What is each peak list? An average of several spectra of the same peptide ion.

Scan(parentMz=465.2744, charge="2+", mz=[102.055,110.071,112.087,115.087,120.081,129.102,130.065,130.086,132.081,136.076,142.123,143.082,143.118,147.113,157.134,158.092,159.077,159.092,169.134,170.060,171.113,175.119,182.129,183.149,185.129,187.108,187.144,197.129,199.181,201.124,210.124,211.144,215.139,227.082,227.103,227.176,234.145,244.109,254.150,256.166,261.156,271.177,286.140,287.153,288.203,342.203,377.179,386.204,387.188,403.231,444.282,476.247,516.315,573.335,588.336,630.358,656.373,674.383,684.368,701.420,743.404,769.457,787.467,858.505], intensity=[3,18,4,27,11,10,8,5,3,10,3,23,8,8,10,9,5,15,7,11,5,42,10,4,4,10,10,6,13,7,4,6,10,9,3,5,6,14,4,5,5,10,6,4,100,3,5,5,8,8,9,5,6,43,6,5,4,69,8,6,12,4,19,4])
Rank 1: AALTGLDLR, probability 99%
PTMs: none
Molecular formula: C40H72N12O13
Theoretical neutral mass: 928.5342 Da
Share of listed intensity explained: 63%
Cleavages seen: 8 of 8
Peak assignments:
175.119 y1+
288.203 y2+
403.231 y3+
516.315 y4+
573.335 y5+
674.383 y6+
787.467 y7+
858.505 y8+
143.082 b2+
256.166 b3+
158.092 y1-NH3+
271.177 y2-NH3+
386.204 y3-NH3+
656.373 y6-H2O+
769.457 y7-H2O+
115.087 a2+
143.118 int GL-CO
157.134 int AL-CO
159.077 int TG
171.113 int GL
185.129 int AL
187.144 int LT-CO
197.129 int LT-H2O
215.139 int LT
286.140 int GLD
342.203 int LDL
387.188 int TGLD
112.087 imm. R-NH3

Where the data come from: Organism: Escherichia coli. Fragmentation: HCD.